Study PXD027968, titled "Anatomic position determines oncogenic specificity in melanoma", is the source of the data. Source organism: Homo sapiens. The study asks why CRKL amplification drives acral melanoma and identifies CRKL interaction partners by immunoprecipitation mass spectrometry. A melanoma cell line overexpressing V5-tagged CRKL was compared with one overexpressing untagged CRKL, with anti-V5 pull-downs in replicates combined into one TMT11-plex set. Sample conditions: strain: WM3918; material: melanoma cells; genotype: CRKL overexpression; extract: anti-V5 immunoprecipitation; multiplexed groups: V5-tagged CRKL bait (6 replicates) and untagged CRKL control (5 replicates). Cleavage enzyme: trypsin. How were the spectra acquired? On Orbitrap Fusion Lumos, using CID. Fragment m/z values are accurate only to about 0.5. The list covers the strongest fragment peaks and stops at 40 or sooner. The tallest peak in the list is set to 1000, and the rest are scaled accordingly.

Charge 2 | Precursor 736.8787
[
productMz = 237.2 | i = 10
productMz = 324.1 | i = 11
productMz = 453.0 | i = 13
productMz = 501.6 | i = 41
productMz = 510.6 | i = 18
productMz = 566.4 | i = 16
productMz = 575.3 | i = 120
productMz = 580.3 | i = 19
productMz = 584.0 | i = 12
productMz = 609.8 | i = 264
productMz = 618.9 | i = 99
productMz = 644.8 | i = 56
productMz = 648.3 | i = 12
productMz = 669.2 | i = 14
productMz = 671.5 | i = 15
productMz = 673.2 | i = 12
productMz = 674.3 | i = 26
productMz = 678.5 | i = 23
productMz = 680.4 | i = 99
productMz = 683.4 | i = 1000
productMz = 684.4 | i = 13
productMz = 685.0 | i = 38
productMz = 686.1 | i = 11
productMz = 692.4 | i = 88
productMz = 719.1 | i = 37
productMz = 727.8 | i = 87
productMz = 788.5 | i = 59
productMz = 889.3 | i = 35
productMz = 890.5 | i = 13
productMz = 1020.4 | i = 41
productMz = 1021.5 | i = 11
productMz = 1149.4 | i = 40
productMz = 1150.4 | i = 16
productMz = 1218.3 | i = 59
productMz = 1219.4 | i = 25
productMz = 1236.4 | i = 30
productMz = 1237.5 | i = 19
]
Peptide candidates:
1) (+229.16)-LSASSLTMESFA (prob. 90%)
Modified residues: a TMT 6/10/11-plex tag on the N-terminus
Elemental formula: C61[13C]4H106N13[15N]O22S
Error: -0.2 ppm
Explained intensity: 21%
Bonds covered: 5 of 11
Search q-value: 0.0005
Measured neutral mass: 1471.743 Da
Termini: one end was not made by the enzyme
Fragment ions: y3+ = 324.1; y4+ = 453.0; y5+ = 584.0; y6+ = 685.0; y6+ isotope = 686.1; prec-H2O++ = 727.8; b6+ = 788.5; b7+ = 889.3; b7+ isotope = 890.5; b8+ = 1020.4; b8+ isotope = 1021.5; b9+ = 1149.4; b9+ isotope = 1150.4; b10-H2O+ = 1218.3; b10-H2O+ isotope = 1219.4; b10+ = 1236.4; b10+ isotope = 1237.5